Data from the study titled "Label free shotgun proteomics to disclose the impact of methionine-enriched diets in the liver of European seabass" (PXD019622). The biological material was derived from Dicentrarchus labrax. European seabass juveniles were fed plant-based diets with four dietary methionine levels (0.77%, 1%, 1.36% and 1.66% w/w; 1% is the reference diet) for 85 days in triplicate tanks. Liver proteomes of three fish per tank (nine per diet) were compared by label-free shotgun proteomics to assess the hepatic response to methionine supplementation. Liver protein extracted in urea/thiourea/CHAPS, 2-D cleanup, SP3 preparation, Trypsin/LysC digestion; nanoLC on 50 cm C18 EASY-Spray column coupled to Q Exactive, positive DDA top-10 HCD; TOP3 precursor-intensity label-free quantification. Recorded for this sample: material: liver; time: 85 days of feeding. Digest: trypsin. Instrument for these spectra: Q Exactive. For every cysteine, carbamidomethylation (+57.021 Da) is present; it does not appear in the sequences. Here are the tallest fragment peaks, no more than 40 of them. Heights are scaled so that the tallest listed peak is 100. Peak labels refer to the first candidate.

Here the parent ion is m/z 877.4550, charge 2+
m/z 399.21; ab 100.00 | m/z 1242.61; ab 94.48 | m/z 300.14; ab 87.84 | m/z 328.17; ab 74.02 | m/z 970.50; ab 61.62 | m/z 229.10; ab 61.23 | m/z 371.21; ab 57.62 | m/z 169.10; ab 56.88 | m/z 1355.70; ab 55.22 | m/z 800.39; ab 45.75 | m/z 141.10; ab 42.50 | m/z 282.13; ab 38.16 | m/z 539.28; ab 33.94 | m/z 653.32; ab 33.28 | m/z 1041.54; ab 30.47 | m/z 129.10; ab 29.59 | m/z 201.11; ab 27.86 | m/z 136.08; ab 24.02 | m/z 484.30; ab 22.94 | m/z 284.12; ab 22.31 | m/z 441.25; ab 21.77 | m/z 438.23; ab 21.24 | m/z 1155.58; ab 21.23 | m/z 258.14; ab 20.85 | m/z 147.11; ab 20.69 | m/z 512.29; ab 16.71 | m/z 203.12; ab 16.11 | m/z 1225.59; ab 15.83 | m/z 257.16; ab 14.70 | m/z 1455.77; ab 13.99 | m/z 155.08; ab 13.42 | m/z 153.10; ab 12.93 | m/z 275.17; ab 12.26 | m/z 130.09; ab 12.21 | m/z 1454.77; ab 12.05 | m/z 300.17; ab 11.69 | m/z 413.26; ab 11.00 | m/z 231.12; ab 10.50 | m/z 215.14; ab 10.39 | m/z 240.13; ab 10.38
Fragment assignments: 147.11 [y1], 275.17 [y2], 438.23 [y3], 539.28 [y4], 653.32 [y5], 800.39 [y6], 970.50 [y8], 1041.54 [y9], 1155.58 [y10], 1242.61 [y11], 1355.70 [y12], 1454.77 [y13], 169.10 [b2], 300.14 [b3], 399.21 [b4], 512.29 [b5], 129.10 [y1-H2O], 130.09 [y1-NH3], 257.16 [y2-H2O], 258.14 [y2-NH3], 1225.59 [y11-NH3], 282.13 [b3-H2O], 141.10 [a2], 371.21 [a4], 484.30 [a5], 201.11 [internal-PM-CO], 203.12 [internal-MV-CO], 229.10 [internal-PM], 231.12 [internal-MV], 328.17 [internal-PMV], 441.25 [internal-PMVI], 136.08 [immonium Y], 1455.77 [y13 iso1]
Best hit: APMVISNAGIFNTYQK (0.99)
Theoretical neutral mass: 1752.8869 Da
Mass error: +4.9 ppm
Matched intensity: 93%
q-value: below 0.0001
From protein: All-trans-retinol 13,14-reductase (retsat.2, A0A8C4HDT6)